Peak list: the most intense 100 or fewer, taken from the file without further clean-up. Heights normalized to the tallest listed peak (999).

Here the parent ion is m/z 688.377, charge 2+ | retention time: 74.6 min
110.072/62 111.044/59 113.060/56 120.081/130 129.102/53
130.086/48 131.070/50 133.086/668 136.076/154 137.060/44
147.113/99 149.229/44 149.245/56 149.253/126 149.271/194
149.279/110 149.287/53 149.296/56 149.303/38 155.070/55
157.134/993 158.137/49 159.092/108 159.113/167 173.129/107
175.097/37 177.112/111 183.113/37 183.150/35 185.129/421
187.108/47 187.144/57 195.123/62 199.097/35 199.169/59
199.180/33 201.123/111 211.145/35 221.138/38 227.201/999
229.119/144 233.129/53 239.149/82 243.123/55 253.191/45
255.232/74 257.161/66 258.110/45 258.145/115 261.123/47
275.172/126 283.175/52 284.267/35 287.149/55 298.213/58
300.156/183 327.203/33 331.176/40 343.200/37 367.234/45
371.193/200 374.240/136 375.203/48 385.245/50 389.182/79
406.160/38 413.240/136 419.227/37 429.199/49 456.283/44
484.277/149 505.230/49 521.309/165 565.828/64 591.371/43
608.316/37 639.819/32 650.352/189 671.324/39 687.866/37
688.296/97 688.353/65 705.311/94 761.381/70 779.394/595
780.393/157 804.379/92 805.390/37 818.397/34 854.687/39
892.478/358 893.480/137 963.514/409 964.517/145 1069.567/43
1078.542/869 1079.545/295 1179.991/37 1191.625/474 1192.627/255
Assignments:
| m/z | ion |
|---|---|
| 147.113 | y_1 +K |
| 275.172 | y_2 +Q |
| 374.240 | y_3 +V |
| 521.309 | y_4 +F |
| 650.352 | y_5 +E |
| 779.394 | y_6 +E |
| 892.478 | y_7 +I |
| 963.514 | y_8 +A |
| 1078.542 | y_9 +D |
| 1191.625 | y_10 +I |
| 185.129 | b_2 +AI |
| 298.213 | b_3 +I |
| 413.240 | b_4 +D |
| 484.277 | b_5 +A |
| 129.102 | y_1-H2O |
| 130.086 | y_1-NH3 |
| 257.161 | y_2-H2O |
| 258.145 | y_2-NH3 |
| 761.381 | y_6-H2O |
| 157.134 | a_2 |
| 385.245 | a_4 |
| 456.283 | a_5 |
| 201.123 | internal ID-CO |
| 229.119 | internal ID |
| 300.156 | internal IDA |
| 375.203 | internal FVQ |
| 406.160 | internal EEF |
| 429.199 | internal DAIE |
| 505.230 | internal EEFV |
| 120.081 | Imm-F |
| 158.137 | a_2 isotope |
| 780.393 | y_6 isotope |
| 893.480 | y_7 isotope |
| 964.517 | y_8 isotope |
| 1079.545 | y_9 isotope |
| 1192.627 | y_10 isotope |
Potential peptides:
#1 AIIDAIEEFVQK, probability 99%
Modifications: none
Calculated monoisotopic mass: 1374.7395 Da
Explained intensity: 57%
Bonds covered: 10 of 11
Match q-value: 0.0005
Observed mass: 1374.739 Da
Order taken from the database: A1-I2

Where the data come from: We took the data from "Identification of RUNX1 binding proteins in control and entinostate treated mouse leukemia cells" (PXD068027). The biological material was derived from Mus musculus. Digestion was done with trypsin. MS instrument: Orbitrap Fusion Lumos | fragmentation: HCD.